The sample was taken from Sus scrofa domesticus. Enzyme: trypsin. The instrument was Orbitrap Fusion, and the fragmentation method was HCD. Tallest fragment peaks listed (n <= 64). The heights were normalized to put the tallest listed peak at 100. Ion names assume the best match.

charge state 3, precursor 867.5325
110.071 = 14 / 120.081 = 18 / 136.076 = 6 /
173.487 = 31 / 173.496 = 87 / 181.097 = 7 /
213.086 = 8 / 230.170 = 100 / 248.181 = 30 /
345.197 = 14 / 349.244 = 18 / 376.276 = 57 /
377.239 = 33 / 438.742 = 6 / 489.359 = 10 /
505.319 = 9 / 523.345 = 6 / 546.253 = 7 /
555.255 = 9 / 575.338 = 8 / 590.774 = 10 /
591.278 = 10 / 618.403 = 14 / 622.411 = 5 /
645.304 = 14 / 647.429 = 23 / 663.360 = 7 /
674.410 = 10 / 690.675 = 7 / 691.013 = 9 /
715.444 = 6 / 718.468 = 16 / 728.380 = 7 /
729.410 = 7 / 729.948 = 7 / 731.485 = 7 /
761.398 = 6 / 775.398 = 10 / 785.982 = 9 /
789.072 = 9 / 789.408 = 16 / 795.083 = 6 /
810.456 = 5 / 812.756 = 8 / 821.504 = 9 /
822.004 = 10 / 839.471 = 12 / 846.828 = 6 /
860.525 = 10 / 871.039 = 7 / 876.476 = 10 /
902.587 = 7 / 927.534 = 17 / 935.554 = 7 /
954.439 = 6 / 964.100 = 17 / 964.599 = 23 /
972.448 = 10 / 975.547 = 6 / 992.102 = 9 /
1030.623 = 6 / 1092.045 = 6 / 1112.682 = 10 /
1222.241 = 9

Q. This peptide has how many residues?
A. 17 residues.

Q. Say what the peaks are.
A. 376.276: y1 +K[TMT6plex] | 505.319: y2 +E | 618.403: y3 +L | 731.485: y4 +I | 860.525: y5 +E | 1030.623: y7 +AV | 964.100: y13++ | 1112.682: y16++ +PTV | 377.239: b1 +[TMT6plex]-F | 575.338: b3 +PT | 674.410: b4 +V | 785.982: b10++ | 821.504: b11++ +A | 871.039: b12++ +V | 935.554: b13++ +E | 992.102: b14++ +I | 349.244: a1 | 120.081: F immonium | 230.170: tag ion | 822.004: b11++ isotope | 964.599: y13++ isotope

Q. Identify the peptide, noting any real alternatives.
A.
  [TMT6plex]-FPTVPIK[TMT6plex]SELAVEILEK[TMT6plex] (0.99)

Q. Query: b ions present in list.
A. b1, b3, b4, b10, b11, b12, b13 and b14.

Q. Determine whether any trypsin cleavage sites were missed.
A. n = 1; after K7.

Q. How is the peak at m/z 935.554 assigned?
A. The m/z 935.554 peak is b13++, meaning the first 13 residues (FPTVPIKSELAVE), charge 2+.

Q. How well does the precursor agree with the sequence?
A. Error in ppm: -2.0 (calculated m/z 867.5342).